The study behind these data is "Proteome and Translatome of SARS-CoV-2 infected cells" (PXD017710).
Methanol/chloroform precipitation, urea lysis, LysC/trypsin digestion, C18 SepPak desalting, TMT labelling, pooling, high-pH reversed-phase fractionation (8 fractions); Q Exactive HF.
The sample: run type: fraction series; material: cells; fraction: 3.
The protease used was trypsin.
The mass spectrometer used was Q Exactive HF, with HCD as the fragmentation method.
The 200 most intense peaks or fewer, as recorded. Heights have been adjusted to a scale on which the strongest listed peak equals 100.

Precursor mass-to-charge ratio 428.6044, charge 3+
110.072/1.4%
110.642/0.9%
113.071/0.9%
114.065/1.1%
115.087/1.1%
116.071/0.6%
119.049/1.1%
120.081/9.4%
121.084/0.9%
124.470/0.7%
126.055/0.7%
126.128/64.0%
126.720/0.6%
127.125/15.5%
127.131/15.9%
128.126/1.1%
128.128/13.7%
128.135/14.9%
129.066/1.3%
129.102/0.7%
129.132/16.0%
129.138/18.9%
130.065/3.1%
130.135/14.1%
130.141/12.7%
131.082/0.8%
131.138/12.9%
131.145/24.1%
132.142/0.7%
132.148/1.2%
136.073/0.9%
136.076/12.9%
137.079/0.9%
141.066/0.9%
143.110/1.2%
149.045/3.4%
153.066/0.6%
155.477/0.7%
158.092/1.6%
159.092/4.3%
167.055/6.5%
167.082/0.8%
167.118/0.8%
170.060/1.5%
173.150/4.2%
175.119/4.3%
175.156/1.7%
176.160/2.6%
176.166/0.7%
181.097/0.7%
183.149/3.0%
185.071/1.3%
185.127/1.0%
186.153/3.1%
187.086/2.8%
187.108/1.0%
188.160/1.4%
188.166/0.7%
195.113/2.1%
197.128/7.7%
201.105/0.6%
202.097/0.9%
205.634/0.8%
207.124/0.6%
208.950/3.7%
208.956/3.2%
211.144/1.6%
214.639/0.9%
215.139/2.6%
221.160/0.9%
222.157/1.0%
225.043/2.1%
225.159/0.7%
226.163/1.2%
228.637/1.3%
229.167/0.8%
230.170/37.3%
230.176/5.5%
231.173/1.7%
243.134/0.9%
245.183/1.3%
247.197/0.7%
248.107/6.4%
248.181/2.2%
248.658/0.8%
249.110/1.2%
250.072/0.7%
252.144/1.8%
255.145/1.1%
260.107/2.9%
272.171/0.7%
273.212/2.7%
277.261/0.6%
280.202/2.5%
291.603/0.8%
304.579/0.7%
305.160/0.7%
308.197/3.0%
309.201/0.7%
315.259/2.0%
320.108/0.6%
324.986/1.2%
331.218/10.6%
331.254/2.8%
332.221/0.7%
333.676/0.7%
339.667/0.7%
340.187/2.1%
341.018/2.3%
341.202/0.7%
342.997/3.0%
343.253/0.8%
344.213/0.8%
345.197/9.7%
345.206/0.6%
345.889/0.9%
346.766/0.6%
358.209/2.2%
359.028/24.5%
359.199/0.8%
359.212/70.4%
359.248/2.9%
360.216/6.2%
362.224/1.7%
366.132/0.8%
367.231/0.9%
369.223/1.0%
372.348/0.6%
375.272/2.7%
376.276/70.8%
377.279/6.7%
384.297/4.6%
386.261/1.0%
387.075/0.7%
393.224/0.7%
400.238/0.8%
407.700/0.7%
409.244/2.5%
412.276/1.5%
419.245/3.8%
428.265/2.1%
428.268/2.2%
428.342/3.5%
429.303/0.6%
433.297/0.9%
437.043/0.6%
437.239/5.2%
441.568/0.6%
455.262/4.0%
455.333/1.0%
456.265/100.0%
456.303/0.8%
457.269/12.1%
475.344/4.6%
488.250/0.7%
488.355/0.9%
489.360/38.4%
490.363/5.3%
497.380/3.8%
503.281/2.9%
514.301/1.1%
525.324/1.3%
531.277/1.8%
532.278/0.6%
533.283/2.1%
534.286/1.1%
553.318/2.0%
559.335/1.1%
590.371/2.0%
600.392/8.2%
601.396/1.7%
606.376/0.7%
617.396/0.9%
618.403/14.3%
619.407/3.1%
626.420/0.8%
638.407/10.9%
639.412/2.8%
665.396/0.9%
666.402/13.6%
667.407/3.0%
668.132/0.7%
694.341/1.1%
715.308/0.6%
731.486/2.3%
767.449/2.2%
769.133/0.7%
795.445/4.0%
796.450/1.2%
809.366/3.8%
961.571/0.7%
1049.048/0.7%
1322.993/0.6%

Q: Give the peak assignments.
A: 126.128: tag reporter; 127.125: tag reporter; 127.131: tag reporter; 128.126: tag reporter; 128.128: tag reporter; 128.135: tag reporter; 129.132: tag reporter; 129.138: tag reporter; 130.135: tag reporter; 130.141: tag reporter; 131.138: tag reporter; 131.145: tag reporter; 132.142: tag reporter 13C; 132.148: tag reporter 13C; 167.118: internal PP-28; 183.149: internal PL-28; 195.113: internal PP; 211.144: internal PL; 215.139: internal LE-28; 230.170: intact tag; 231.173: intact tag 13C; 243.134: internal LE; 245.183: y2^2; 308.197: internal PPL; 309.201: y6^3; 331.218: a1; 332.221: a1 13C; 340.187: internal PLE; 359.212: b1; 359.248: y1-17; 360.216: b1 13C; 376.276: y1; 377.279: y1 13C; 437.239: internal PPLE; 456.265: b2; 457.269: b2 13C; 489.360: y2; 490.363: y2 13C; 525.324: a3; 553.318: b3; 600.392: y3-18; 601.396: y3-18 13C; 618.403: y3; 619.407: y3 13C; 638.407: a4; 639.412: a4 13C; 666.402: b4; 667.407: b4 13C; 731.486: y4; 767.449: a5; 795.445: b5; 796.450: b5 13C

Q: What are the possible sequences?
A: {"[+229.1629]-EPPLELK[+229.1629]": "near certain, 99%"}